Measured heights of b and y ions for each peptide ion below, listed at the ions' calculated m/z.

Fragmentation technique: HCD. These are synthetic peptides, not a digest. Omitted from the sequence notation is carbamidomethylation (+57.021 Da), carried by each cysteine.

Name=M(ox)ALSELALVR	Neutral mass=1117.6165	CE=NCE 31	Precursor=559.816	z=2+
# m/z,Rel. Int. (%),label
175.119,13,y1
219.080,50,b2
274.187,6,y2
332.164,44,b3
387.271,8,y3
419.196,4,b4
450.779,1,y8 2+
458.309,20,y4
548.238,2,b5
571.393,37,y5
661.323,1,b6
700.435,35,y6
732.360,1,b7
787.467,100,y7
900.551,47,y8
971.588,11,y9

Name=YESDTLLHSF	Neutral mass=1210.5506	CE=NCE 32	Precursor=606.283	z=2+
# m/z,Rel. Int. (%),label
166.086,15,y1
253.118,11,y2
293.113,75,b2
380.145,6,b3
390.177,100,y3
503.261,28,y4
616.345,11,y5
717.393,23,y6
832.420,15,y7
919.452,89,y8
1048.495,18,y9

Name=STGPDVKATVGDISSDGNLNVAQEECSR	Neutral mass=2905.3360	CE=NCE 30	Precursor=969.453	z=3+
# m/z,Rel. Int. (%),label
175.119,9,y1
189.087,4,b2
262.151,6,y2
422.182,15,y3
440.185,6,y7 2+
458.188,5,b5
551.224,22,y4
557.257,7,b6
564.780,4,b12 2+
680.267,28,y5
685.352,5,b7
756.389,8,b8
808.325,27,y6
857.436,8,b9
879.362,100,y7
907.942,5,b19 2+
956.505,11,b10
978.431,29,y8
1013.526,4,b11
1014.498,3,b21 2+
1092.474,54,y9
1128.553,27,b12
1205.558,15,y10
1241.637,10,b13
1319.601,6,y11
1328.669,5,b14
1376.622,8,y12
1491.649,7,y13
1578.681,6,y14
1587.750,2,b17
1665.713,6,y15
1701.793,2,b18

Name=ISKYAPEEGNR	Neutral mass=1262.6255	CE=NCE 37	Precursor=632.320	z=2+
# m/z,Rel. Int. (%),label
175.119,20,y1
201.123,9,b2
329.218,3,b3
346.183,20,y3
351.164,3,y6 2+
475.226,18,y4
492.282,14,b4
532.262,3,y9 2+
701.321,100,y6
772.358,77,y7
935.422,79,y8
1063.517,8,y9

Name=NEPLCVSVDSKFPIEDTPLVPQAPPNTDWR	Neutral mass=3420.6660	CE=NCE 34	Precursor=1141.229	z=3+
# m/z,Rel. Int. (%),label
175.119,6,y1
244.093,8,b2
341.146,8,b3
361.198,50,y2
394.688,1,y6 2+
443.214,11,y7 2+
454.230,3,b4
476.225,2,y3
577.273,2,y4
591.289,11,y10 2+
614.260,4,b5
640.823,1,y11 2+
713.329,7,b6
788.369,7,y6
800.361,2,b7
885.421,53,y7
956.458,16,y8
1084.517,4,y9
1181.570,100,y10
1229.583,2,b11
1280.638,7,y11
1376.651,5,b12
1490.775,8,y13
1591.823,2,y14

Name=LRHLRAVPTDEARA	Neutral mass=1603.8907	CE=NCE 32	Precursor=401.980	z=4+
# m/z,Rel. Int. (%),label
246.156,12,y2
249.829,3,b6 3+
282.852,3,b7 3+
317.193,31,y3
338.722,12,b5 2+
374.240,31,b6 2+
423.775,100,b7 2+
446.236,29,y4
522.825,7,b9 2+
561.263,23,y5
580.338,15,b10 2+

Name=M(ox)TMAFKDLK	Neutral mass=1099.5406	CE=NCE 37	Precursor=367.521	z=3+
# m/z,Rel. Int. (%),label
147.113,100,y1
249.090,23,b2
260.197,89,y2
325.697,2,y5 2+
361.216,3,y6 2+
375.224,33,y3
380.131,1,b3
503.319,18,y4
650.387,16,y5
721.424,18,y6

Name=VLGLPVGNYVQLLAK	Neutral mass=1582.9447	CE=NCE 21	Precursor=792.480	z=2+
# m/z,Rel. Int. (%),label
147.113,3,y1
213.160,14,b2
218.150,6,y2
270.181,54,b3
331.234,3,y3
383.265,71,b4
444.318,2,y4
480.318,3,b5
572.377,3,y5
579.386,7,b6
601.351,87,y11 2+
636.408,1,b7
657.893,5,y12 2+
671.445,2,y6
686.403,10,y13 2+
742.945,4,y14 2+
750.451,1,b8
834.508,1,y7
948.551,3,y8
1005.573,9,y9
1012.583,1,b10
1104.641,3,y10
1140.641,1,b11
1201.694,100,y11
1253.725,1,b12
1314.778,1,y12
1366.809,1,b13
1371.799,4,y13

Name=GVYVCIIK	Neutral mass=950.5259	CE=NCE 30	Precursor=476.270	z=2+
# m/z,Rel. Int. (%),label
147.113,29,y1
157.097,25,b2
260.197,16,y2
320.160,11,b3
373.281,5,y3
398.225,2,y6 2+
447.760,3,y7 2+
533.312,46,y4
632.380,29,y5
795.443,100,y6
894.512,3,y7

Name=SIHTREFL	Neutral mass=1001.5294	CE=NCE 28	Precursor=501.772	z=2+
# m/z,Rel. Int. (%),label
132.102,4,y1
201.123,8,b2
279.170,1,y2
338.182,11,b3
362.690,3,b6 2+
401.714,100,y6 2+
408.213,1,y3
436.225,10,b7 2+
439.230,1,b4
458.256,6,y7 2+
564.314,4,y4
595.331,1,b5
665.362,33,y5
724.374,2,b6
802.421,33,y6
871.442,2,b7

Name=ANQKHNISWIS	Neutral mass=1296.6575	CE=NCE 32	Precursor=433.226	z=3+
# m/z,Rel. Int. (%),label
106.050,100,y1
110.071,49,immonium H
186.087,19,b2
219.134,6,y2
314.146,5,b3
347.175,27,b6 2+
403.717,12,b7 2+
447.233,20,b8 2+
492.245,4,y4
540.273,15,b9 2+
605.329,16,y5
693.343,22,b6
806.427,20,b7
893.459,19,b8